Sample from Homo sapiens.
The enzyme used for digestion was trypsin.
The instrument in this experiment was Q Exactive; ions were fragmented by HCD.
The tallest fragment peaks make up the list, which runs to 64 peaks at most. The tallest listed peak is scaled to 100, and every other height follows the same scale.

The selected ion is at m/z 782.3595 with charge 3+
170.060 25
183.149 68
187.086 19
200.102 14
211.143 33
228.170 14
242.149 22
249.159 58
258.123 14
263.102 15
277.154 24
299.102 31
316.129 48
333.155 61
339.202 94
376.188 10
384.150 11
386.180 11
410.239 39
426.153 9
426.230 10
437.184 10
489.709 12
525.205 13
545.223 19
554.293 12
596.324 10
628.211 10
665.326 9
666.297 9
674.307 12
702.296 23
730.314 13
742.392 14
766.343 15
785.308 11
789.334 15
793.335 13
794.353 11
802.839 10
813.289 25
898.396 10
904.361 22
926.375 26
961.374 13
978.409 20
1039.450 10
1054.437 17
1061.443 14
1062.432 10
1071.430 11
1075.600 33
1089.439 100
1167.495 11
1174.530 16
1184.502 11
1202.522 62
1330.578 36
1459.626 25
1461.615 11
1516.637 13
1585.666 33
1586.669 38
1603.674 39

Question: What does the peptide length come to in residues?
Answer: Its length is 21 residues.

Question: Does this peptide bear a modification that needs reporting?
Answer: Yes, namely carbamidomethylation on C3.

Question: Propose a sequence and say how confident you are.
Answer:
1) YLC[Carbamidomethyl]GAHSDGQLQEGSPIQAWQ (99%)

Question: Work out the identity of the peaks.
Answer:
183.149 int PI-CO
200.102 int QA
211.143 int PI
242.149 int QL
249.159 a2
258.123 int AW
277.154 b2
316.129 y2-NH3
333.155 y2
339.202 int PIQ
386.180 y3-H2O
410.239 int PIQA
426.153 int C[Carbamidomethyl]GAH
426.230 int SPIQ
437.184 b3
545.223 b10²⁺
674.307 a6
702.296 b6
730.314 b13²⁺
742.392 y6
789.334 b7
793.335 b15-H2O²⁺
898.396 b17-H2O²⁺
904.361 b8
961.374 b9
1061.443 a10
1071.430 b10-H2O
1089.439 b10
1174.530 a11
1184.502 b11-H2O
1202.522 b11
1330.578 b12
1459.626 b13
1516.637 b14
1585.666 b15-H2O
1586.669 b15-H2O+i
1603.674 b15

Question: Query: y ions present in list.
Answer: y2 and y6.

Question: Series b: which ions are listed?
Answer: b2, b3, b6, b7, b8, b9, b10, b11, b12, b13, b14 and b15.

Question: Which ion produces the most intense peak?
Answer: That peak, m/z 1089.439, is b10: the first 10 residues (YLCGAHSDGQ), charge 1+.

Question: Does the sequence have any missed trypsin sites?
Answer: Missed cleavages: none.